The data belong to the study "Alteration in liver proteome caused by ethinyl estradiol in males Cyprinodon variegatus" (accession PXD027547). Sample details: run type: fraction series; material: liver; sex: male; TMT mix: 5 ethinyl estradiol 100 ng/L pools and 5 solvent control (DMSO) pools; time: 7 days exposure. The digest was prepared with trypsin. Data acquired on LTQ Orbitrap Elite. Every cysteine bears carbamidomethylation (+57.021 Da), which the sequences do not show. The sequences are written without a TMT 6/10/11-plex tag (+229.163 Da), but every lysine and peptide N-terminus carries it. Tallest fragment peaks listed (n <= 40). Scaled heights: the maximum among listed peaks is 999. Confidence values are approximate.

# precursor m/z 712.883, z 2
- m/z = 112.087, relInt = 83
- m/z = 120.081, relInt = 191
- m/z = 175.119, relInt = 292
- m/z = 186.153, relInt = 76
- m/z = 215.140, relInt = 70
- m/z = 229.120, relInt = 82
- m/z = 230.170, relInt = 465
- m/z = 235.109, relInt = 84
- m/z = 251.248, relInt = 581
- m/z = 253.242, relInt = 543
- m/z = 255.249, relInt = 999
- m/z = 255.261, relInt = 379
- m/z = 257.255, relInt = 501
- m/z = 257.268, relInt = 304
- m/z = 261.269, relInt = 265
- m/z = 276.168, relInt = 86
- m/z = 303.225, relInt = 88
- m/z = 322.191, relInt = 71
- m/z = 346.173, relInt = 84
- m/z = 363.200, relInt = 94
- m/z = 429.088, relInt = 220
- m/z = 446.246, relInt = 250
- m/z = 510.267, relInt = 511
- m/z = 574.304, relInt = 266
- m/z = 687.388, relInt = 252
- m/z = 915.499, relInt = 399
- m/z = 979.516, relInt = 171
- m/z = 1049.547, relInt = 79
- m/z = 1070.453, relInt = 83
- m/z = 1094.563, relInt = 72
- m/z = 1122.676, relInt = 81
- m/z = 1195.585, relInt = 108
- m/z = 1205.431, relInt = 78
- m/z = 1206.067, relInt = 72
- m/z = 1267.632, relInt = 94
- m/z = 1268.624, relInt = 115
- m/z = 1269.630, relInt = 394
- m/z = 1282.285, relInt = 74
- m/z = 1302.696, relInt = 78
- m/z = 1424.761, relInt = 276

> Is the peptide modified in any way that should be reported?
No reportable modification.

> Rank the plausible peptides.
{"TDQLLDFSTR": "99%"}

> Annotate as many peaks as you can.
y1 175.119 | y2 276.168 | y3 363.200 | y4 510.267 | y8 979.516 | b2 446.246 | b3 574.304 | b4 687.388 | b6 915.499 | y3-17 346.173 | a1 303.225 | prec 1424.761 | immonium R-17 112.087 | immonium F 120.081 | whole tag 230.170